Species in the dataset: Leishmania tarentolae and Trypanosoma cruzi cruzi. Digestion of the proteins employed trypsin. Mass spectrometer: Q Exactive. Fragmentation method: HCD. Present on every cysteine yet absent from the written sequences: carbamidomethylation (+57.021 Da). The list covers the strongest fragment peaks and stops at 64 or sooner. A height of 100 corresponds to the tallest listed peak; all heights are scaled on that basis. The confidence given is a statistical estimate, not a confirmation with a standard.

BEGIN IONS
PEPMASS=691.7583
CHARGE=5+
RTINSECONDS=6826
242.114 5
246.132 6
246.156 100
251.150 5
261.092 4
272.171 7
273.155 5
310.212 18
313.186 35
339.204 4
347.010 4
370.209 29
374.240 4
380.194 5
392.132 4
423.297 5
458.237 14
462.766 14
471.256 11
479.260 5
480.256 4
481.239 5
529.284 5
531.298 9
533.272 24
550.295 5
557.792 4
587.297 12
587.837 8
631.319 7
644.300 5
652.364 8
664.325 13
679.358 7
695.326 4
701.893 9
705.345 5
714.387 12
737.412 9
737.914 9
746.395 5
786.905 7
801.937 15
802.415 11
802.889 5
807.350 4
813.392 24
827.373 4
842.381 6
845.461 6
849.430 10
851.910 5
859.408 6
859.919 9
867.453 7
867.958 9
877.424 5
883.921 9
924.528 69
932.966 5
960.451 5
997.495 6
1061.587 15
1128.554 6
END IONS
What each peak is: 246.16 [y2], 458.24 [y4], 714.39 [y6], 924.53 [y8], 462.77 [y8++], 1061.59 [y9], 531.30 [y9++], 587.84 [y10++], 652.36 [y11++], 701.89 [y12++], 737.41 [y13++], 801.94 [y14++], 867.45 [y15++], 932.97 [y16++], 313.19 [b3], 845.46 [b8], 479.26 [b5-H2O], 786.91 [b15-H2O++], 242.11 [int(PSG)], 251.15 [int(IH)], 261.09 [int(ME)], 273.16 [int(SGK)], 339.20 [int(PLQ)], 370.21 [int(PSGK)], 380.19 [int(EIH)], 392.13 [int(MME)], 533.27 [int(PSGKY)], 737.91 [y13++ M+1], 867.96 [y15++ M+1]
Putative peptide: LAQPSGKYPSGKFTQMMEAVEIHPLQKPDAR
Assignment confidence: high, 90%
Could also be: none in contention
Modifications: none
Chemical formula: C153H244N42O45S2
Precursor mass error: +0.4 ppm
Explained intensity: 64%
Species: Leishmania tarentolae
Precursor neutral mass: 3453.755 Da
Order taken from the database: L1-Q3, P4-Y8, P9-Q15, P24-L25, Q26-K27, P28-D29, A30-R31